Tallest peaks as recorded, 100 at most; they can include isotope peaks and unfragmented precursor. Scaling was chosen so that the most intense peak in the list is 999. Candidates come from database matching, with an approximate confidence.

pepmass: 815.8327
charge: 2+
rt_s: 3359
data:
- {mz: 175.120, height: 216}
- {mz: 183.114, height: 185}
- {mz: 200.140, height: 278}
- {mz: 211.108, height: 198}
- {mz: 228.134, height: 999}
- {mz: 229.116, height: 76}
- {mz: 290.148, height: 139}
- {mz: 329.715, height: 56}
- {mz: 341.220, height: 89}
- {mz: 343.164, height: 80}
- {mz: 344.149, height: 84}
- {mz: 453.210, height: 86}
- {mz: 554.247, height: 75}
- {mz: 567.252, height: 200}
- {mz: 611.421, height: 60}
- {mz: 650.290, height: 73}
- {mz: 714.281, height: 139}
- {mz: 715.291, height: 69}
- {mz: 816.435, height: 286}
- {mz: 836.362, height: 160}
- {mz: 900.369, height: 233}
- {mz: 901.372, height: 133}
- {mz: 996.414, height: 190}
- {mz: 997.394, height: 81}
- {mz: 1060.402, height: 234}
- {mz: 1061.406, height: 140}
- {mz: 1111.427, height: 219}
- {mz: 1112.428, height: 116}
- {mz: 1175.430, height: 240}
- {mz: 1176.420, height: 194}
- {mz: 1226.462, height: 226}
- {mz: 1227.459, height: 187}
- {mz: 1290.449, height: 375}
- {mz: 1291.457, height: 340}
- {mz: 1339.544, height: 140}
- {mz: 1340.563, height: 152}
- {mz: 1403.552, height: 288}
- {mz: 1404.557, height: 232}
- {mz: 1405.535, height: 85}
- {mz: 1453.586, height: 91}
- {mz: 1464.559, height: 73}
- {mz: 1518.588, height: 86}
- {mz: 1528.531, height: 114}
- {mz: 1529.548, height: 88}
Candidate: INLDDC[Carbamidomethyl]WM[Oxidation]NYDR
Match confidence: 0.99
Modified residues: carbamidomethylation on C6 and oxidation on M8 | Formula: C68H99N19O24S2 | Theoretical neutral mass: 1629.6552 Da | Backbone bonds with an ion: 10 of 11 | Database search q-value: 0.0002 | From protein: Probable alpha-galactosidase A (aglA, Q2UT06) | Residues: 74-85 | Measured neutral mass: 1629.651 Da | Stretches of unproven order: I1-N2
Assigned peaks: 175.120 is y1, 290.148 is y2, 453.210 is y3, 567.252 is y4, 714.281 is y5, 900.369 is y6, 1060.402 is y7, 1175.430 is y8, 1290.449 is y9, 1403.552 is y10, 228.134 is b2, 341.220 is b3, 650.290 is y5-CH4SO, 1111.427 is y8-CH4SO, 1226.462 is y9-CH4SO, 1339.544 is y10-CH4SO, 1453.586 is y11-CH4SO, 211.108 is b2-NH3, 554.247 is b5-NH3, 200.140 is a2, 343.164 is int NLD, 344.149 is int LDD, 715.291 is y5 iso1, 901.372 is y6 iso1, 1061.406 is y7 iso1, 1112.428 is y8-CH4SO iso1, 1227.459 is y9-CH4SO iso1, 1291.457 is y9 iso1, 1404.557 is y10 iso1

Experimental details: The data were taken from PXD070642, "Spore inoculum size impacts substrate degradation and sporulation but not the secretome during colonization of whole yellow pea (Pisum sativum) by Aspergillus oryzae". Species listed for the study: Lathyrus oleraceus and Aspergillus oryzae RIB40. Sample conditions: material: aqueous extract of colonized pea; time: 7 days; medium: whole yellow pea (solid-state fermentation). Protein cleavage by trypsin. MS used: Orbitrap Exploris 480.